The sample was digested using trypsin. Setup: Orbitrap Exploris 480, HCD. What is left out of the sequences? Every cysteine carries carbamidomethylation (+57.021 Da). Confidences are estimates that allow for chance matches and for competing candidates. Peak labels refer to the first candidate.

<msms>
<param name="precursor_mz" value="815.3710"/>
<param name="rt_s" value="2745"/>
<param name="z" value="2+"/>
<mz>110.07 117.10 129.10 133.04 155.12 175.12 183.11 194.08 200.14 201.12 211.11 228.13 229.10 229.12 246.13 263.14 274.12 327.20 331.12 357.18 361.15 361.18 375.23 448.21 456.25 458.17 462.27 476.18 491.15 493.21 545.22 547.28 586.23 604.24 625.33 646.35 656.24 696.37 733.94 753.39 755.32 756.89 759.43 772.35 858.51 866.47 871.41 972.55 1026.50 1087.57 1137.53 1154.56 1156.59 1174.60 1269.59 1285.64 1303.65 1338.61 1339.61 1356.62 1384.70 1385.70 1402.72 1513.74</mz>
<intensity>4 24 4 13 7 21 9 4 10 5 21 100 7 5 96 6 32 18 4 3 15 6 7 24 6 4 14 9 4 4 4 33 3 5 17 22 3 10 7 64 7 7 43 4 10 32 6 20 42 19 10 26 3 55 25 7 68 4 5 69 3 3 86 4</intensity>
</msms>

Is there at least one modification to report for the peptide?
The answer is no.

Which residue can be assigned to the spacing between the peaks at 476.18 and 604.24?
Taking the difference yields 128.06, in agreement with glutamine (Q), residue mass 128.06.

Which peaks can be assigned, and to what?
- 133.04: a1
- 175.12: y1
- 183.11: int. LS-H2O
- 201.12: int. LS
- 246.13: a2
- 274.12: b2
- 331.12: int. SDQ
- 361.15: b3
- 375.23: y3
- 458.17: b4-H2O
- 462.27: y4
- 476.18: b4
- 491.15: int. SDQC
- 586.23: b5-H2O
- 604.24: b5
- 625.33: y5
- 696.37: y6
- 753.39: y7
- 866.47: y8
- 1026.50: y9
- 1137.53: y10-NH3
- 1154.56: y10
- 1269.59: y11
- 1338.61: y12-H2O
- 1339.61: y12-H2O M+1
- 1356.62: y12

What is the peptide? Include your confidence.
CLSDQCLGAYSSIR, confident
Likely also present: VQVESDNVLVVSGER [z=2] - b2 228.13, b3 327.20, y3 361.18, y4 448.21, b4 456.25, y5 547.28, y6 646.35, y7 759.43, b7 772.35, y8 858.51, b8 871.41, y9 972.55, y10 1087.57, y11 1174.60, y12 1303.65, y13 1402.72